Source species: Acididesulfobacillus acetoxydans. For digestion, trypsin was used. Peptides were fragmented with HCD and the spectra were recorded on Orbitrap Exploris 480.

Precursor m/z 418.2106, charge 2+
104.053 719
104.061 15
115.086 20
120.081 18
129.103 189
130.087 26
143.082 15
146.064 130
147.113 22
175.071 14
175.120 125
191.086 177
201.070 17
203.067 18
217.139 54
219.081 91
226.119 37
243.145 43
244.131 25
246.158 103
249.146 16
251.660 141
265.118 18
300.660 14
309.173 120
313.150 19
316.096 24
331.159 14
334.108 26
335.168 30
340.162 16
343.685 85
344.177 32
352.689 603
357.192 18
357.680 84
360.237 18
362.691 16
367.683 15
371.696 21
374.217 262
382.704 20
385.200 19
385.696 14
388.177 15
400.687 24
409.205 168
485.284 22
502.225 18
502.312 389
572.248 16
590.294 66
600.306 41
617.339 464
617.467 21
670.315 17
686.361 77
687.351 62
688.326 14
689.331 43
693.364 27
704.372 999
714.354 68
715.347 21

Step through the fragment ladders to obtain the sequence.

The precursor ion at m/z 418.2106 carries charge 2+, so its neutral mass is 834.407 Da.

Series: y; read from: C-terminus; start: water plus a proton (19.018):
y1 175.120: +156.102 = R
y2 246.158: +71.038 = A
y3 374.217: +128.059 = Q
y4 502.312: +128.095 = K
y5 617.339: +115.027 = D
y6 704.372: +87.033 = S
From the end of the y ladder to the whole peptide (MH+): 131.04 = M

In the b series, reading runs from the N-terminus and begins at a proton (1.007):
b2 219.081: +218.074 = a gap consistent with A + M(+15.99), or M + S
b3 334.108: +115.027 = D

Sequence matched: MSDKQAR (theoretical mass 834.402 Da).

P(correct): 99%
Annotation: y1 175.120, y2 246.158, y3 374.217, y4 502.312, y4(2+) 251.660, y5 617.339, y5(2+) 309.173, y6 704.372, y6(2+) 352.689, b2 219.081, b3 334.108, y3-NH3 357.192, y4-NH3 485.284, y4-NH3(2+) 243.145, y5-NH3(2+) 300.660, y6-H2O 686.361, y6-NH3 687.351, y6-H2O(2+) 343.685, y6-NH3(2+) 344.177, b2-H2O 201.070, b3-H2O 316.096, b5-H2O 572.248, a2 191.086, precursor-H2O(2+) 409.205, internal-SD-CO 175.071, internal-SD 203.067, internal-DK 244.131, M immonium 104.053